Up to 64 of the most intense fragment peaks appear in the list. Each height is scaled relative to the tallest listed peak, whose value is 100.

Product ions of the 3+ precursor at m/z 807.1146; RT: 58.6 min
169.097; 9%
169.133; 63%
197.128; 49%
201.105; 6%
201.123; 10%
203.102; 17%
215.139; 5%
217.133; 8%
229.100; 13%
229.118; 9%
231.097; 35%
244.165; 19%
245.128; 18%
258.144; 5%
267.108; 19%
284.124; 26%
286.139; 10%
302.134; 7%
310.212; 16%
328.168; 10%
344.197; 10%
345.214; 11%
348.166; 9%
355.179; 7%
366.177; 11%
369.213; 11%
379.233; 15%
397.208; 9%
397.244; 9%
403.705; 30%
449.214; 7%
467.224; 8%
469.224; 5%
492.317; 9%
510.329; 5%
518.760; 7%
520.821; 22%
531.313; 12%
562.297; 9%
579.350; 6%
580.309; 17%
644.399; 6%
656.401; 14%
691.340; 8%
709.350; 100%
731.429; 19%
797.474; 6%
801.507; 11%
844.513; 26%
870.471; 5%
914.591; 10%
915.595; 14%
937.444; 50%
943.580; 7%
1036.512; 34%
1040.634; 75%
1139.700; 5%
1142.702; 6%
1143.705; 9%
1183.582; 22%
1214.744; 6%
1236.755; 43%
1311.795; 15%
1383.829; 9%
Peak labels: 244.17 is y2; 345.21 is y3; 531.31 is y5; 644.40 is y6; 731.43 is y7; 844.51 is y8; 943.58 is y9; 1040.63 is y10; 520.82 is y10(2+); 1139.70 is y11; 1236.76 is y12; 1383.83 is y13; 267.11 is b2; 366.18 is b3; 467.22 is b4; 580.31 is b5; 709.35 is b6; 355.18 is b6(2+); 403.71 is b7(2+); 937.44 is b8; 469.22 is b8(2+); 1036.51 is b9; 518.76 is b9(2+); 1183.58 is b10; 348.17 is b3-H2O; 449.21 is b4-H2O; 562.30 is b5-H2O; 691.34 is b6-H2O; 169.13 is internal PV-CO; 197.13 is internal PV; 201.11 is internal PM-CO; 201.12 is internal VT; 215.14 is internal TL; 217.13 is internal FP-CO; 229.10 is internal PM; 229.12 is internal EV; 245.13 is internal FP; 310.21 is internal PVI; 328.17 is internal PMV; 344.20 is internal VFP; 397.24 is internal PVIS; 510.33 is internal PVISI
Match: HEVTLEPMVFPVPVISISVTPK
Reliability: 0.99
Elemental formula: C113H183N25O31S; Calculated mass: 2418.3233 Da; Precursor error: -0.5 ppm; Protein's organism: Aliivibrio salmonicida; Observed mass: 2418.322 Da

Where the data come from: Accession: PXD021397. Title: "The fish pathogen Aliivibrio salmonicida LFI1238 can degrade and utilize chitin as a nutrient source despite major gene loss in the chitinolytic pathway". The biological source of the sample is Aliivibrio salmonicida LFI1238. Sample details: strain: LFI1238; medium: minimal medium with 1% beta-chitin as sole carbon source; time: mid-exponential phase. The protease here was trypsin. Instrument and fragmentation method: Q Exactive, HCD.